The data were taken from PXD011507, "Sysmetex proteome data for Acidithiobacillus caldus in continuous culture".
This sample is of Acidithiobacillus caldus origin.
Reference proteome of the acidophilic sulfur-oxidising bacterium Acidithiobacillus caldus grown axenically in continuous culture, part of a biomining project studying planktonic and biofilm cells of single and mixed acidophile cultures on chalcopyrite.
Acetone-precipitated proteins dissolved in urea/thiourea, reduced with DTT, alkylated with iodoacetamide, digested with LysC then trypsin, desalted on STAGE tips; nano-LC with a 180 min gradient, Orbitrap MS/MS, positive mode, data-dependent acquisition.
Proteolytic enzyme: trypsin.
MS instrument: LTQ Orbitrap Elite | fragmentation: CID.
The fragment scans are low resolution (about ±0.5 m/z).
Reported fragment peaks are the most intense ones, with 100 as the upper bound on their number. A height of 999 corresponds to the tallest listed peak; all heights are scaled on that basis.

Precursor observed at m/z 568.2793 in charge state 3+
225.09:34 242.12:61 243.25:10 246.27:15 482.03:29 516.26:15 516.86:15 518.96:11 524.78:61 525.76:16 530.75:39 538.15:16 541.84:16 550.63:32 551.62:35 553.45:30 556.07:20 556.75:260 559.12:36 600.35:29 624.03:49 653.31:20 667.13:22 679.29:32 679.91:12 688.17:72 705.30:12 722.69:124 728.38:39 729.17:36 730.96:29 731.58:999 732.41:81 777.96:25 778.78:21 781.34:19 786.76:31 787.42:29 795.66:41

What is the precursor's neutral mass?
By the relation M = (m/z − 1.00728) × 3, M is 1701.816 Da.

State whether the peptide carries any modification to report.
The answer is no.

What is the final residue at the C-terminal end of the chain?
It is arginine (R).

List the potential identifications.
#1 LQSQSQHLQDEYAR: 99%

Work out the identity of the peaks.
225.09 is b2-NH3, 242.12 is b2, 624.03 is y10^2+, 722.69 is y12-H2O^2+ or y12-NH3^2+, 731.58 is y12^2+, 795.66 is y13^2+